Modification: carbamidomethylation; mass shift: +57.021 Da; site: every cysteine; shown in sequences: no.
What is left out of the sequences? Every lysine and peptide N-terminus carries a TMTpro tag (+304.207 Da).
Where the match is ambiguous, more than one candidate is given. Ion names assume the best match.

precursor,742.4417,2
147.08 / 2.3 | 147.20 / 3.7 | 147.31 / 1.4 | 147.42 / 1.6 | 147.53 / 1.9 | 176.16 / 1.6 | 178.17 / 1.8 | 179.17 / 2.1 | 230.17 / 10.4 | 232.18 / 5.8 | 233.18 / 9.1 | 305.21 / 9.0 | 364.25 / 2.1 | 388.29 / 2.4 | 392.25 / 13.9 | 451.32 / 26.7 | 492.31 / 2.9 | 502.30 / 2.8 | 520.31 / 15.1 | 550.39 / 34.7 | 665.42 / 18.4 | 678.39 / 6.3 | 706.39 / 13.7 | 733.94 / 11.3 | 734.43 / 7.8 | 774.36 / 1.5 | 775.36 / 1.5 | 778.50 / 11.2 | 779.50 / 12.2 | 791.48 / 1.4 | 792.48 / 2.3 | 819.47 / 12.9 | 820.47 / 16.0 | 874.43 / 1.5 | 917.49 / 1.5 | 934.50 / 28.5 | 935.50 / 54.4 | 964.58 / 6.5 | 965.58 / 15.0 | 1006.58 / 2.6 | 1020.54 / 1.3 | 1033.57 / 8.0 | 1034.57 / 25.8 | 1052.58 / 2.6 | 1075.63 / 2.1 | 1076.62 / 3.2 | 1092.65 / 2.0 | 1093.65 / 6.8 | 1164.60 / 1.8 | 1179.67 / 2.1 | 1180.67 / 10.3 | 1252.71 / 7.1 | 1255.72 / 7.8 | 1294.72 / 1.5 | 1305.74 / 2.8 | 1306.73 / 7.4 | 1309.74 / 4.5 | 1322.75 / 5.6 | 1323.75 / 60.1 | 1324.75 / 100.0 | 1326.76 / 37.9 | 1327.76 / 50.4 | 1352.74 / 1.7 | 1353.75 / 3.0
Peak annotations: 451.32 = y1 +K; 550.39 = y2 +V; 665.42 = y3 +D; 778.50 = y4 +L; 964.58 = y5 +W; 392.25 = b1 +S; 520.31 = b2 +Q; 706.39 = b3 +W; 819.47 = b4 +L; 934.50 = b5 +D; 1033.57 = b6 +V; 502.30 = b2-H2O; 364.25 = a1; 492.31 = a2; 678.39 = a3; 791.48 = a4; 305.21 = whole tag
Suggested sequence: SQWLDVK
Reliability: 0.99
Alternatives: none close
Chemical formula: C56[13C]14H112N12[15N]4O18; Calculated mass: 1482.8692 Da; Precursor mass error: -0.2 ppm; Matched intensity: 29%; Bond coverage: 6 of 6; Protein match: Glutathione S-transferase Mu 5 (Gstm5, P48774); Position in protein: 47-53; Neutral mass: 1482.869 Da

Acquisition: Organism of origin: Mus musculus. Sample details: extract: streptavidin-enriched biotinylated proteins; fraction: fraction 7. The protease here was trypsin. MS2 fragmentation method: HCD.